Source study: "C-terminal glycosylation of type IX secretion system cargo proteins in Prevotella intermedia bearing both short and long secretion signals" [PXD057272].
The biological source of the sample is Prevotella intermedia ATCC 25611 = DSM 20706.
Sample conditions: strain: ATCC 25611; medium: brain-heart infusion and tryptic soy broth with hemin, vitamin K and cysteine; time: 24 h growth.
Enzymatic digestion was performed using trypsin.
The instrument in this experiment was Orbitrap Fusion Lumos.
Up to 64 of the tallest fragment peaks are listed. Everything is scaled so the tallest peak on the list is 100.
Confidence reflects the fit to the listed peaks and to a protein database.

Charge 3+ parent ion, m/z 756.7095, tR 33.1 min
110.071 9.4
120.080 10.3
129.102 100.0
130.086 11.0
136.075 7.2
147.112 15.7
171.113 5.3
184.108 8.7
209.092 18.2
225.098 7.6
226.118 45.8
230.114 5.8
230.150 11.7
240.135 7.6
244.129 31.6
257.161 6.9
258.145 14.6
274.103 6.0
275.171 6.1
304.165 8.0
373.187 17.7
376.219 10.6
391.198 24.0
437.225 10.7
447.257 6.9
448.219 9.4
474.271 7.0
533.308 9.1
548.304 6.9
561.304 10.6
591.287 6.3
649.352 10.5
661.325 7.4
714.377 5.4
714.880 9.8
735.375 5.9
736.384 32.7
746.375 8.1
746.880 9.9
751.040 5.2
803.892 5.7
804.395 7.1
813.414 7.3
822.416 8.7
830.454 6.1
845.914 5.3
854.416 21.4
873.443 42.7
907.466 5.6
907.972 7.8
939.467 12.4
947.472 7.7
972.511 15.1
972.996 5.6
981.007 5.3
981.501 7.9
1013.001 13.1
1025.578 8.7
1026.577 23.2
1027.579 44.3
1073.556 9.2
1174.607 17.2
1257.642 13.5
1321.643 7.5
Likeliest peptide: DKFGITDGLM[Oxidation]TTVHSTTATQK, 0.99
Mods: oxidation on M10
Chemical formula: C96H158N26O35S
Calculated monoisotopic mass: 2267.1104 Da
Explained intensity: 78%
Bond coverage: 18 of 20
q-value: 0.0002
Precursor neutral mass: 2267.107 Da
Residues the ladder does not order: D1-K2, G8-L9
Peak annotations: 110.07 is imm H, 120.08 is imm F, 129.10 is y1-H2O, 130.09 is y1-NH3, 147.11 is y1, 171.11 is int. GI, 225.10 is int. HS, 226.12 is b2-H2O, 230.11 is int. TQ, 244.13 is b2, 257.16 is y2-H2O, 258.15 is y2-NH3, 274.10 is int. TDG, 275.17 is y2, 373.19 is b3-H2O, 376.22 is y3, 391.20 is b3, 437.23 is y8++, 447.26 is y4, 448.22 is b4, 533.31 is a5, 548.30 is y5, 561.30 is b5, 649.35 is y6, 661.33 is y12++, 714.38 is y14-CH4SO++, 735.38 is prec-CH4SO+++, 736.38 is y7, 746.38 is y14++, 746.88 is y14++ isotope, 751.04 is prec-NH3+++, 803.89 is y15++, 804.40 is y15++ isotope, 822.42 is y16-CH4SO++, 854.42 is y16++, 873.44 is y8, 907.47 is y18-CH4SO++, 907.97 is y18-CH4SO++ isotope, 939.47 is y18++, 972.51 is y9, 981.01 is y19-CH4SO++, 981.50 is y19-CH4SO++ isotope, 1013.00 is y19++, 1073.56 is y10, 1174.61 is y11, 1257.64 is y12-CH4SO, 1321.64 is y12